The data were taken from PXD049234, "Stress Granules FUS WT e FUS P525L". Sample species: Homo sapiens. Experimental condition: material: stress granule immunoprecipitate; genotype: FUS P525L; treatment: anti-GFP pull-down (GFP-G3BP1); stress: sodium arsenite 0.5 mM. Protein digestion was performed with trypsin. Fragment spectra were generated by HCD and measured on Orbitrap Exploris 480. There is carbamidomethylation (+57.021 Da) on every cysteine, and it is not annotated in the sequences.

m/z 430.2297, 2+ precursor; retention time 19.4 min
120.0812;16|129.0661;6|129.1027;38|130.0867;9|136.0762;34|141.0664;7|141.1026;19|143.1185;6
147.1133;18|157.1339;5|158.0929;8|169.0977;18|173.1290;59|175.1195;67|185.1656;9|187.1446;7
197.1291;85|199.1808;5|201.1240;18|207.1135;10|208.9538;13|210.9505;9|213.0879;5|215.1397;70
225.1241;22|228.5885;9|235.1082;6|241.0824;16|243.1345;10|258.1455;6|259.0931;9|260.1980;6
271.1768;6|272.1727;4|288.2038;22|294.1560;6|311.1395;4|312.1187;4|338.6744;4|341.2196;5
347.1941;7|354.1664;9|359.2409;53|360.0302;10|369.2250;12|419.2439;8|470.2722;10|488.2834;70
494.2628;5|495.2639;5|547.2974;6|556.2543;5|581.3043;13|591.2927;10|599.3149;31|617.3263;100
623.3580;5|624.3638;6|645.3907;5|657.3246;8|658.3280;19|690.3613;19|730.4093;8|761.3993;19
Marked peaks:
175.1195: y1
288.2038: y2
359.2409: y3
488.2834: y4
617.3263: y5
730.4093: y6
243.1345: b2
158.0929: y1-17
271.1768: y2-17
470.2722: y4-18
599.3149: y5-18
225.1241: b2-18
354.1664: b3-18
215.1397: a2
241.0824: internal EE-18
259.0931: internal EE
Top candidate: ELEEALR (prob. 70%) or EIEEALR (prob. 30%)
I/L variants: identical fragment masses.
Neutral mass: 858.445 Da